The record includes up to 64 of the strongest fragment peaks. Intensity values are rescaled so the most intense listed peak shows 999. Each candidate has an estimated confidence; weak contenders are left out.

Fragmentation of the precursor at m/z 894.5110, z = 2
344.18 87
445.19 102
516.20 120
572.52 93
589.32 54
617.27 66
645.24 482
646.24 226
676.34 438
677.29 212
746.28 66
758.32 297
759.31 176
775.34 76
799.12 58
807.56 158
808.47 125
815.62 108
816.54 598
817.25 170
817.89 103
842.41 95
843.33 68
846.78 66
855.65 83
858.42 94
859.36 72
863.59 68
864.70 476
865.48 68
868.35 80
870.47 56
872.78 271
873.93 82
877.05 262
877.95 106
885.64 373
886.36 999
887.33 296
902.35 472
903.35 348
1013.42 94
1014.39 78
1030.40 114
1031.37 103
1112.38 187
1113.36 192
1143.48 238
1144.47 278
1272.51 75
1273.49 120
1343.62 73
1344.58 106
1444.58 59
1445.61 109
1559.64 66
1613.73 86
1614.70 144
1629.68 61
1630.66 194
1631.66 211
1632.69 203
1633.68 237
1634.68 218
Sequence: (tmt)-NTAELQPESGK(tmt)R
ID confidence: 0.99
Other contenders: none close
PTMs: a TMT 6/10/11-plex tag on the N-terminus and a TMT 6/10/11-plex tag on K11 | Formula: C70[13C]8H132N20[15N]2O25 | Share of listed intensity explained: 53% | Cleavages seen: 9 of 11 | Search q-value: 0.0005
Ions assigned: {"589.32": "y3", "676.34": "y4", "902.35": "y6", "1030.40": "y7", "1143.48": "y8", "572.52": "y8^2", "1272.51": "y9", "1343.62": "y10", "1444.58": "y11", "344.18": "b1", "445.19": "b2", "516.20": "b3", "645.24": "b4", "758.32": "b5", "886.36": "b6", "1112.38": "b8", "1613.73": "b11", "807.56": "b11^2", "1013.42": "y7-NH3", "868.35": "b6-H2O", "617.27": "a4", "858.42": "a6", "885.64": "prec-H2O^2", "646.24": "b4 isotope", "677.29": "y4 isotope", "759.31": "b5 isotope", "887.33": "b6 isotope", "903.35": "y6 isotope"}

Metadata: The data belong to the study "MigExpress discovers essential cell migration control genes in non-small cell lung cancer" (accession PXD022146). Source species: Homo sapiens. Urea lysis, in-solution tryptic digestion, SepPAK cleanup, TMT10plex labelling, trimodal mixed-mode fractionation into 32 fractions; DDA multi-notch MS3 on Orbitrap Fusion Lumos, 1 h gradient per fraction. Recorded for this sample: material: cultured cells (cell lysate); medium: RPMI with 10% FBS. The proteins underwent trypsin digestion. Fragmentation by CID; spectra measured on Orbitrap Fusion Lumos. Fragment masses are of low resolution, good to about 0.5 m/z.